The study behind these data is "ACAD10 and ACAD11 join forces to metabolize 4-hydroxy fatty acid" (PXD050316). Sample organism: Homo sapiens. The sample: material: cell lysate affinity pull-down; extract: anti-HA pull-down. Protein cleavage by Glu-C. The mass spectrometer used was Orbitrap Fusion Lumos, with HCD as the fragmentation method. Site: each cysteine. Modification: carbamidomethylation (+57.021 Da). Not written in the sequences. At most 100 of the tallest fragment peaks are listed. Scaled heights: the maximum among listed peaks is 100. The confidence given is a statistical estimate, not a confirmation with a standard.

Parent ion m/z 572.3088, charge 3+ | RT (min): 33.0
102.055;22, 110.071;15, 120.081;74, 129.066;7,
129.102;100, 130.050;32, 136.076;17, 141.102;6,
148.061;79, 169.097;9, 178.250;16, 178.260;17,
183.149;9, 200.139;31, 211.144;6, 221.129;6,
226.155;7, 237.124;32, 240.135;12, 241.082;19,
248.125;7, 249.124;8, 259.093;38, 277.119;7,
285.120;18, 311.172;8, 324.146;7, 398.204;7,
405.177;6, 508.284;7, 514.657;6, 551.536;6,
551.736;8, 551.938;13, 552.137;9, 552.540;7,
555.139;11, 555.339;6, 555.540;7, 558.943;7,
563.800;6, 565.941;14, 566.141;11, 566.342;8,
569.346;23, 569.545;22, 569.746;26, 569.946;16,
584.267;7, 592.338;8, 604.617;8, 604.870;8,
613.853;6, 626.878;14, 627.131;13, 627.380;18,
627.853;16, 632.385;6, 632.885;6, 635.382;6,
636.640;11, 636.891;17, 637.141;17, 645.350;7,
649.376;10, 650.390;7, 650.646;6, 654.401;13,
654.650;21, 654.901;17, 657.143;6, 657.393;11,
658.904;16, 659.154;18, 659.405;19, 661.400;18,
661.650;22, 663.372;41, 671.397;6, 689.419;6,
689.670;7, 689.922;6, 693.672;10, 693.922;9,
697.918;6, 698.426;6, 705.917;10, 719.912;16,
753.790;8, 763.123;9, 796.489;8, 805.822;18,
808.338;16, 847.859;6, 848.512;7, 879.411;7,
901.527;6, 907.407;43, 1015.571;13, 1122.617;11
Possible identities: {"FEQLRKVNPAAALEE": "99%"}
Protein: U3 small nucleolar RNA-associated protein 14 homolog A (UTP14A, Q9BVJ6) | Location: 268-282 | Organism: Homo sapiens | Neutral mass: 1713.905 Da
Marked peaks:
mz,ion
102.06,E immonium
120.08,F immonium
130.05,y1-H2O
148.06,y1
240.14,int. PAA
249.12,a2
259.09,y2-H2O
277.12,b2
311.17,int. VNP
405.18,b3
508.28,b8^2+
592.34,b10^2+
627.85,b11^2+
663.37,b12^2+
719.91,b13^2+
901.53,b7
1015.57,b8